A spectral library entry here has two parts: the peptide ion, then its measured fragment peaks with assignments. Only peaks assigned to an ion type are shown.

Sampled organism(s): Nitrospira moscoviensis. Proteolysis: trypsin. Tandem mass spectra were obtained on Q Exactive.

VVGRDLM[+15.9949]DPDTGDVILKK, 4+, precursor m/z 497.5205
147.113		48 <y1>
171.150		100 <a2>
199.144		21 <b2>
272.125		18 <int GDV>
274.103		15 <int DTG>
275.209		37 <y2>
314.136		14 <int PDT>
329.157		13 <int GRD>
385.212		13 <int GDVI>
388.293		39 <y3>
442.243		18 <int GRDL>
486.185		18 <int PDTGD>
501.376		27 <y4>
600.448		17 <y5>
772.495		21 <y7>
838.442		13 <b8-CH4SO>
873.542		18 <y8>
988.572		21 <y9>
1085.616		13 <y10>
Certainty: 0.99

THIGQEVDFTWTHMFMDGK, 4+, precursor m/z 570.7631
159.092		48 <Imm-W>
186.088		9 <int GQ>
186.124		12 <y2-H2O>
187.108		9 <y2-NH3>
204.135		71 <y2>
211.119		6 <a2>
215.103		9 <int VD>
221.129		9 <int FT-CO>
235.108		60 <int DF-CO>
239.114		100 <b2>
249.125		6 <int FT>
251.151		6 <int HI>
260.141		17 <b5-H2O²⁺>
263.103		19 <int DF>
269.108		11 <int HM>
288.135		8 <int TW>
299.173		7 <int IGQ>
319.162		23 <y3>
346.141		8 <int DFT-H2O>
352.199		49 <b3>
364.153		11 <int DFT>
370.156		10 <int THM>
409.220		16 <b4>
416.177		7 <int HMF>
425.195		6 <int WTH>
450.203		11 <y4>
509.287		7 <a5>
537.280		38 <b5>
576.758		7 <y9²⁺>
597.272		22 <y5>
627.283		6 <y10²⁺>
638.330		12 <a6>
648.308		11 <b6-H2O>
649.299		10 <b6-NH3>
666.323		67 <b6>
728.312		23 <y6>
865.368		23 <y7>
880.418		7 <b8>
966.420		29 <y8>
1152.500		7 <y9>
Certainty: 0.99

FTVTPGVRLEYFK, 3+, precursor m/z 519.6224
120.081		100 <Imm-F>
129.103		22 <y1-H2O>
130.087		11 <y1-NH3>
136.076		16 <Imm-Y>
147.113		16 <y1>
221.129		21 <a2>
231.113		9 <b2-H2O>
249.126		7 <b2>
294.182		8 <y2>
410.252		2 <int PGVR>
554.812		11 <y9²⁺>
605.334		5 <y10²⁺>
652.379		4 <int PGVRLE>
1011.570		3 <y8>
1108.617		13 <y9>
Certainty: 0.99

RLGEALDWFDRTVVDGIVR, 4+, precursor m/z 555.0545
158.093		14 <y1-NH3>
159.092		100 <Imm-W>
175.119		71 <y1>
187.108		11 <int VD-CO>
201.124		17 <int TV>
215.101		11 <int VD>
257.161		21 <y2-NH3>
274.188		21 <y2>
286.141		10 <int DGI>
444.296		89 <y4>
456.259		66 <b4>
499.297		33 <y9-NH3²⁺>
527.295		99 <b5>
559.323		53 <y5>
565.323		10 <y10²⁺>
565.821		11 <y10²⁺+i>
612.383		27 <a6>
638.858		25 <y11²⁺>
639.360		27 <y11²⁺+i>
640.383		22 <b6>
658.391		27 <y6>
731.896		32 <y12²⁺>
738.383		12 <b7-NH3>
755.405		79 <b7>
789.412		17 <y13²⁺>
789.913		20 <y13²⁺+i>
941.491		10 <b8>
Certainty: 0.90